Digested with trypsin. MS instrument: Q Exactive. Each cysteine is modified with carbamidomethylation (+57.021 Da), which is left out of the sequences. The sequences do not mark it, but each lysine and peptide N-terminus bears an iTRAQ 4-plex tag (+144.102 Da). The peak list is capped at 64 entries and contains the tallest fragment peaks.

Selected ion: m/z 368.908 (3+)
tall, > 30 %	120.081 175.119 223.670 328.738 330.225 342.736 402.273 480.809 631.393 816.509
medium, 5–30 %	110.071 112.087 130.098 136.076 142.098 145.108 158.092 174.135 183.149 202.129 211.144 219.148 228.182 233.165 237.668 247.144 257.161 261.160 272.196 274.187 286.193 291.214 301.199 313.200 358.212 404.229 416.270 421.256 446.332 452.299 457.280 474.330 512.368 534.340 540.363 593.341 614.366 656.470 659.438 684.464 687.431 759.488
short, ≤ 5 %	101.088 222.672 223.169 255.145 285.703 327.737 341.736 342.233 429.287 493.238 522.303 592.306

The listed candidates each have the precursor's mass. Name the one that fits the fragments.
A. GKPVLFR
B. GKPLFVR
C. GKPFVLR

B, peptide GKPLFVR. b and y ions that find a matching peak: 8 for A, 13 for B and 8 for C.

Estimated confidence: 0.99
Fragment ions: immonium R-17 112.087 | immonium F 120.081 | tag ion 145.108 | y1-17 158.092 | a1 174.135 | y1 175.119 | int. PL-28 183.149 | b1 202.129 | int. PL 211.144 | int. FV-28 219.148 | int. LF-28 233.165 | b2^2 237.668 | int. FV 247.144 | y2-17 257.161 | int. LF 261.160 | y2 274.187 | b3^2 286.193 | b4^2 342.736 | int. PLF 358.212 | y3-17 404.229 | b5^2 416.270 | y3 421.256 | a2 446.332 | y6^2 452.299 | int. PLFV 457.280 | b2 474.330 | y4 534.340 | y5-17 614.366 | y5 631.393 | a4 656.470 | b4 684.464